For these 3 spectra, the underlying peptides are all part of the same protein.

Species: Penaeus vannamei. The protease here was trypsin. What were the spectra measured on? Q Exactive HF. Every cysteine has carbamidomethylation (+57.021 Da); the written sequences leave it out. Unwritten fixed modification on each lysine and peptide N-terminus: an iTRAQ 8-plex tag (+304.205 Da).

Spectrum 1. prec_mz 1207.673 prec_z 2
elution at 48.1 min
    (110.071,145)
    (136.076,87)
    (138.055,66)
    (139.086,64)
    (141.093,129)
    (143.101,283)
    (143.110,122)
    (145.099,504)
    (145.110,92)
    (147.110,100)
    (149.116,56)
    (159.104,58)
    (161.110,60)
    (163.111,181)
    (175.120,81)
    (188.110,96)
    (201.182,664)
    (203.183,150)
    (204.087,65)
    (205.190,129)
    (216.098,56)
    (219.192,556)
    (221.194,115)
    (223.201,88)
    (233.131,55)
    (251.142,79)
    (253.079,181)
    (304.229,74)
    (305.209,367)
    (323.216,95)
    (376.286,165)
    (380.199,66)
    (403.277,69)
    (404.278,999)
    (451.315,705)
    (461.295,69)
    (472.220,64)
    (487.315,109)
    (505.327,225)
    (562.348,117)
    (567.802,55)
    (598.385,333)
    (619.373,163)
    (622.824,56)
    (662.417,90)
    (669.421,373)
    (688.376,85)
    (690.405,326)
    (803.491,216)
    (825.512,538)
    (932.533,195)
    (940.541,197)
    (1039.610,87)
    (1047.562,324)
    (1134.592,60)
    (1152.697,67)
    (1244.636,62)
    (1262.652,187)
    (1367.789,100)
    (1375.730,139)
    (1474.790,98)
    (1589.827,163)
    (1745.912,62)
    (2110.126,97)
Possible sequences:
1) VTGGALEDSQLVDGVAFK (prob. 99%)
Fragment ions:
216.098	int(SQ)
305.209	tag ion
376.286	a1
404.278	b1
451.315	y1
487.315	b2-H2O
505.327	b2
562.348	b3
598.385	y2
619.373	b4
669.421	y3
690.405	b5
803.491	b6
825.512	y5
932.533	b7
940.541	y6
1039.610	y7
1047.562	b8
1134.592	b9
1152.697	y8
1244.636	b10-H2O
1262.652	b10
1367.789	y10
1375.730	b11
1474.790	b12
1589.827	b13
1745.912	b15

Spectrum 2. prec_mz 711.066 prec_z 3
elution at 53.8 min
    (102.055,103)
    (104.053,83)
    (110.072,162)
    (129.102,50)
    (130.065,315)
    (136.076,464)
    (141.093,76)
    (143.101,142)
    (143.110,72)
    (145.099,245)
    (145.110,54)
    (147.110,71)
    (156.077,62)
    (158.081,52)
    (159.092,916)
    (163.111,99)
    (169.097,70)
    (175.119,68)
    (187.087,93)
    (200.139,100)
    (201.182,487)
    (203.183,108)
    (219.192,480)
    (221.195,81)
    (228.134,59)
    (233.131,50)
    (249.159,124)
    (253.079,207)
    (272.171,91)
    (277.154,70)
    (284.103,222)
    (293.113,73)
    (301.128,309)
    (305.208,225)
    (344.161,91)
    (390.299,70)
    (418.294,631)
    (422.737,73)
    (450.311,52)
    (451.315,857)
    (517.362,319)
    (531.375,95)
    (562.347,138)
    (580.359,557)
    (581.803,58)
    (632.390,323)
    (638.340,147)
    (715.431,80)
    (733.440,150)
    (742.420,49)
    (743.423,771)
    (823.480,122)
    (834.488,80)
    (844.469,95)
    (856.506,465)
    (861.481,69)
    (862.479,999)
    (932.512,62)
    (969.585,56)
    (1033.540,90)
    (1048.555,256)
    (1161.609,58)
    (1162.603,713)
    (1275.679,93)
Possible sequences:
1) IVDTEWNILYEK (prob. 99%)
Fragment ions:
102.055	imm. E
136.076	imm. Y
159.092	imm. W
200.139	int(NI-CO)
228.134	int(NI)
249.159	int(LY-CO)
277.154	int(LY)
293.113	int(YE)
301.128	int(WN)
390.299	a1
418.294	b1
451.315	y1
517.362	b2
562.347	y2-H2O
580.359	y2
632.390	b3
715.431	b4-H2O
733.440	b4
743.423	y3
834.488	a5
844.469	b5-H2O
856.506	y4
862.479	b5
969.585	y5
1048.555	b6
1162.603	b7
1275.679	b8

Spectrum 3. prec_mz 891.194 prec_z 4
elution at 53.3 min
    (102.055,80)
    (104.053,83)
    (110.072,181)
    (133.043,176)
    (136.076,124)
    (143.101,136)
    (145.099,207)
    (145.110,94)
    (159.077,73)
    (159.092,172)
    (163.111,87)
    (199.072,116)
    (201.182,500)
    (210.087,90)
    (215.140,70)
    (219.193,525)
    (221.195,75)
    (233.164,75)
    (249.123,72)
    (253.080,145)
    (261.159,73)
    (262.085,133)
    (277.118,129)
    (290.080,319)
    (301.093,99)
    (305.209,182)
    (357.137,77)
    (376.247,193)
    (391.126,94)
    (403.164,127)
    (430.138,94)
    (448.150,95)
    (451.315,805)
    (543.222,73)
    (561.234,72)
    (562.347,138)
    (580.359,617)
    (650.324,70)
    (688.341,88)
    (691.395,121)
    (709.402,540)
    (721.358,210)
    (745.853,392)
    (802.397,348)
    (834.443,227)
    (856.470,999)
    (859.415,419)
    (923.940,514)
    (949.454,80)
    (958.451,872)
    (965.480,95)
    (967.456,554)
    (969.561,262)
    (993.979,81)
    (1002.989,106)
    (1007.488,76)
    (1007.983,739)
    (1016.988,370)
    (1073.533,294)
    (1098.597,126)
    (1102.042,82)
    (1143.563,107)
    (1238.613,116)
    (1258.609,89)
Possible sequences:
1) ACGGAIMTTAHDLNESVLGTCEIFEEK (prob. 99%)
Fragment ions:
102.055	imm. E
104.053	imm. M
110.072	imm. H
133.043	imm. C(cam)
159.077	int(GT)
233.164	int(IF-CO)
249.123	int(FE-CO)
261.159	int(IF)
262.085	int(TC)
277.118	int(FE)
290.080	int(CE)
305.209	tag ion
376.247	b1
391.126	int(TCE)
403.164	int(CEI)
448.150	int(GTCE)
451.315	y1
562.347	y2-H2O
580.359	y2
650.324	b4
688.341	b11 2+
691.395	y3-H2O
709.402	y3
721.358	b5
745.853	b12 2+
802.397	b13 2+
834.443	b6
856.470	y4
859.415	b14 2+
923.940	b15 2+
958.451	b16-H2O 2+
965.480	b7
967.456	b16 2+
969.561	y5
1007.983	b17-H2O 2+
1016.988	b17 2+
1073.533	b18 2+
1098.597	y6
1102.042	b19 2+
1143.563	b20-H2O 2+
1238.613	b10

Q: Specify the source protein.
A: T-complex protein 1 subunit eta (C7M84_008761, A0A3R7QAG0).

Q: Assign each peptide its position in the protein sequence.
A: VTGGALEDSQLVDGVAFK (147-164), IVDTEWNILYEK (213-224), ACGGAIMTTAHDLNESVLGTCEIFEEK (272-298).

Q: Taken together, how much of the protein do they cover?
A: 57/490 residues (12%).